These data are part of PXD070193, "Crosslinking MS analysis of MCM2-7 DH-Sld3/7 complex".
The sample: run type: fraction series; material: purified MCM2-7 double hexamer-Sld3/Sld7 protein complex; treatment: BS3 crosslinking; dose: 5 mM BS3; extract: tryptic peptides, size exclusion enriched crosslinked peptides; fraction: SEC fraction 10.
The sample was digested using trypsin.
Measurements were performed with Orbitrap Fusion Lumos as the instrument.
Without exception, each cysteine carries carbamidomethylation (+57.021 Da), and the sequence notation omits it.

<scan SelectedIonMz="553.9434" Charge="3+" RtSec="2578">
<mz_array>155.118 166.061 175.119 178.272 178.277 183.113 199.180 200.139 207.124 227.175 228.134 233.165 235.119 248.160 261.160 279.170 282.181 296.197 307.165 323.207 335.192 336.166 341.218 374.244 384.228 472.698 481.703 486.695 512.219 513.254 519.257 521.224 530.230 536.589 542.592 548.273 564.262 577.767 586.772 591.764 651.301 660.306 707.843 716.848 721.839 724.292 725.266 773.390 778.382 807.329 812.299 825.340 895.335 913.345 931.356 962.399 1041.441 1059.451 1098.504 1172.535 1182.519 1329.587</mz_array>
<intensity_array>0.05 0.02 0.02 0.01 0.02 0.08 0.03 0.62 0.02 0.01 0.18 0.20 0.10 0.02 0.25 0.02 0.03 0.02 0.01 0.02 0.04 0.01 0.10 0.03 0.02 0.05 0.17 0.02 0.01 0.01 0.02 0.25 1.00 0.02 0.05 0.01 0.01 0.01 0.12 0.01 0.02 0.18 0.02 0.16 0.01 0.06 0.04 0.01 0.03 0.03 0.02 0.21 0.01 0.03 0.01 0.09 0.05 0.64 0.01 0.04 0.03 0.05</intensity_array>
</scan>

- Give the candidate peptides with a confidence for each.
  NLIFIPHTCNDSTK (firm)

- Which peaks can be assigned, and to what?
  199.18  LI-28 internal
200.14  a2
207.12  PH-28 internal
227.18  LI internal
228.13  b2
233.17  IF-28 internal
235.12  PH internal
248.16  y2
261.16  IF internal
323.21  b3-18
335.19  y3
336.17  PHT internal
341.22  b3
374.24  LIF internal
472.70  y8-18^2
481.70  y8^2
521.22  y9-18^2
530.23  y9^2
548.27  parent-17^3
564.26  y5
577.77  y10-18^2
586.77  y10^2
651.30  y11-18^2
660.31  y11^2
707.84  y12-18^2
716.85  y12^2
724.29  y6
725.27  PHTCND internal
773.39  y13^2
807.33  y7-18
825.34  y7
962.40  y8
1041.44  y9-18
1059.45  y9
1172.54  y10

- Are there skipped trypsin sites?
  Zero missed sites.

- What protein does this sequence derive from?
  DDK kinase regulatory subunit DBF4 (DBF4, P32325), residues 363 to 376.

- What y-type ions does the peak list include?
  y2, y3, y5, y6, y7, y8, y9, y10, y11, y12 and y13.

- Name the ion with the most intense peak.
  The signal at m/z 530.230 corresponds to y9^2, namely the last 9 residues (PHTCNDSTK), charge 2+.